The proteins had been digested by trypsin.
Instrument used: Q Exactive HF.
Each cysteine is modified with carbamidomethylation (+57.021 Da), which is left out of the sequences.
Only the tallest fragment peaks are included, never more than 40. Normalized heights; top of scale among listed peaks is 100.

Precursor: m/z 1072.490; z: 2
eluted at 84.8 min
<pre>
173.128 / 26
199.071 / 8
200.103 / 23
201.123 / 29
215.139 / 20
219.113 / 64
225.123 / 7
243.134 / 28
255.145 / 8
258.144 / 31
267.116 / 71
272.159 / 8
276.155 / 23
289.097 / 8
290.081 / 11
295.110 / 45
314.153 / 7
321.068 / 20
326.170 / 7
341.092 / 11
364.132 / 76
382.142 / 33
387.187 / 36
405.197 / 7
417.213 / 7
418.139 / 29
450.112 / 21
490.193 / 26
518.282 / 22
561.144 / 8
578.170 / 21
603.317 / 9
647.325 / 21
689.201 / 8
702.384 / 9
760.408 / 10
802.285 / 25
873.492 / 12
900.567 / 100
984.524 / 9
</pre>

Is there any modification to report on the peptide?
Modifications to report: none.

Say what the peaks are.
mz,ion
276.155,y2 +EK
405.197,y3 +E
518.282,y4 +I
647.325,y5 +E
760.408,y6 +L
873.492,y7 +L
295.110,b2 +YM
382.142,b3 +S
258.144,y2-H2O
387.187,y3-H2O
984.524,y8-NH3
364.132,b3-H2O
267.116,a2
173.128,internal SI-CO
200.103,internal AQ
201.123,internal SI
215.139,internal LE-CO
225.123,internal LE-H2O
243.134,internal LE
272.159,internal SIA
289.097,internal QC
290.081,internal CE
321.068,internal CC
418.139,internal CEQ
450.112,internal CCE
578.170,internal QCCE

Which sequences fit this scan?
YMSIAQCCEQLLEIEEK
Reliability: 0.99

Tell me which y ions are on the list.
y2, y3, y4, y5, y6 and y7.

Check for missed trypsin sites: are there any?
No missed cleavages.

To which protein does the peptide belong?
Diphthine methyl ester synthase (DPH5, P32469), residues 188 to 204.

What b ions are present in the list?
b2 and b3.